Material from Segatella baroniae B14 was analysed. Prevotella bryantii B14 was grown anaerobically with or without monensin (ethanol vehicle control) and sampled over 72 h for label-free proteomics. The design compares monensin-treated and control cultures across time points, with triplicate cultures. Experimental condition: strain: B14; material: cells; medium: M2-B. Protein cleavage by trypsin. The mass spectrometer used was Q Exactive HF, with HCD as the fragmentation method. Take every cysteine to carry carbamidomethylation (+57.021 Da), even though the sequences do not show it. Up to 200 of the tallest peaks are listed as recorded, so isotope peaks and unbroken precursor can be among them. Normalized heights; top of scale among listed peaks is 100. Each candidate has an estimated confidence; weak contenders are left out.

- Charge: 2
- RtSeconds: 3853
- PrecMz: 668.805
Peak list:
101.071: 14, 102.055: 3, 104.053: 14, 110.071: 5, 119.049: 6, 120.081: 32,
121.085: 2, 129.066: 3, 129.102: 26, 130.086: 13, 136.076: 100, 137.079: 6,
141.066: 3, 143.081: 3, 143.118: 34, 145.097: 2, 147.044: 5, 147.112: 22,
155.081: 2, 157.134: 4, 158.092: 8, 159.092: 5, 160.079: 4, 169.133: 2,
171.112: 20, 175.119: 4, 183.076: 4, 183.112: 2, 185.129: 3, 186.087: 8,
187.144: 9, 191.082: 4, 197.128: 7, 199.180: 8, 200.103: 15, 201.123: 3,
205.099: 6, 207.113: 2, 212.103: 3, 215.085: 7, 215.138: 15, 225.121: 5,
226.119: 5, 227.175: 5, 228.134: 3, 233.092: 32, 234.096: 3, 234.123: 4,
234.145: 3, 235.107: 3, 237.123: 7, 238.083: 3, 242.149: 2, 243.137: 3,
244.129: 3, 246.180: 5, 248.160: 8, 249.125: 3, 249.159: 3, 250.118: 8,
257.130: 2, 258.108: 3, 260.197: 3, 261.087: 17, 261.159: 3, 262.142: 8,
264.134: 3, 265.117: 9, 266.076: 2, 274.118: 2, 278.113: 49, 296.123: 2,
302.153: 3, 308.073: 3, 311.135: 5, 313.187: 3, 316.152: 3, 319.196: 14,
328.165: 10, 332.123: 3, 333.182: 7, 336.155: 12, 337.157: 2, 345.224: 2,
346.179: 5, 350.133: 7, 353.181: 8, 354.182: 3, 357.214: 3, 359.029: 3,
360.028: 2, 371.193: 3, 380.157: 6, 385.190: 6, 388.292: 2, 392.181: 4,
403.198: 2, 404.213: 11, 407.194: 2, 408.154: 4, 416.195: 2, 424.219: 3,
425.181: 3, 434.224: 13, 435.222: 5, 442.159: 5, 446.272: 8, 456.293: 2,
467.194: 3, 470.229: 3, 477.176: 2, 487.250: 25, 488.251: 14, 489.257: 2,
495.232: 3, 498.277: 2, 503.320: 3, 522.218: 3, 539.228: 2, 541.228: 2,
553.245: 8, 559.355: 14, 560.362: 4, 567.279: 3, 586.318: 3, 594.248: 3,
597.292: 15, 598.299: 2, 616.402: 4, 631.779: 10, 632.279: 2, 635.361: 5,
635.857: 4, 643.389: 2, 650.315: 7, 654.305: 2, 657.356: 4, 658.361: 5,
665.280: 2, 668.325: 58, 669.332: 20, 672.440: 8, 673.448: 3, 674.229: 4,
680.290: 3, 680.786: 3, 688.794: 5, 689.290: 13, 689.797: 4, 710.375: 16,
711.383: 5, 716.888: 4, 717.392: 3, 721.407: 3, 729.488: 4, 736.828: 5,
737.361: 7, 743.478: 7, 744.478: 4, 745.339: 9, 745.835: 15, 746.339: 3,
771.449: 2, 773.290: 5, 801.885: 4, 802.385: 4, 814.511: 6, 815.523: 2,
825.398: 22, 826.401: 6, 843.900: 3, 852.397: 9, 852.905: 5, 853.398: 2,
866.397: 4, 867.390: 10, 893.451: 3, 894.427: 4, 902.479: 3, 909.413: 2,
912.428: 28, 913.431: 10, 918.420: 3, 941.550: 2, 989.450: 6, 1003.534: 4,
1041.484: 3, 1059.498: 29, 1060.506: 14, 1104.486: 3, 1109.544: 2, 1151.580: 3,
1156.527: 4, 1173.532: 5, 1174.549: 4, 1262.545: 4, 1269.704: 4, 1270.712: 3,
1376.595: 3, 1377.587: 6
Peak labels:
| m/z | ion |
|---|---|
| 147.112 | y1 |
| 248.160 | y2 |
| 319.196 | y3 |
| 434.224 | y4 |
| 597.292 | y5 |
| 710.375 | y6 |
| 825.398 | y7 |
| 912.428 | y8 |
| 1059.498 | y9 |
| 1173.532 | y10 |
| 278.113 | b2 |
| 425.181 | b3 |
| 129.102 | y1-18 |
| 130.086 | y1-17 |
| 894.427 | y8-18 |
| 1041.484 | y9-18 |
| 261.087 | b2-17 |
| 408.154 | b3-17 |
| 250.118 | a2 |
| 316.152 | internal SDL |
| 332.123 | internal FSD-18 |
| 350.133 | internal FSD |
| 392.181 | internal DLY |
| 120.081 | imm. F |
| 136.076 | imm. Y |
| 121.085 | imm. F isotope |
| 137.079 | imm. Y isotope |
| 598.299 | y5 isotope |
| 711.383 | y6 isotope |
| 826.401 | y7 isotope |
| 913.431 | y8 isotope |
| 1060.506 | y9 isotope |
Proposed sequence: YNFSDLYDATK, probability 99%
Mods: none; Molecular formula: C61H85N13O21; Matched intensity: 34%; Species: Segatella baroniae; Measured neutral mass: 1335.595 Da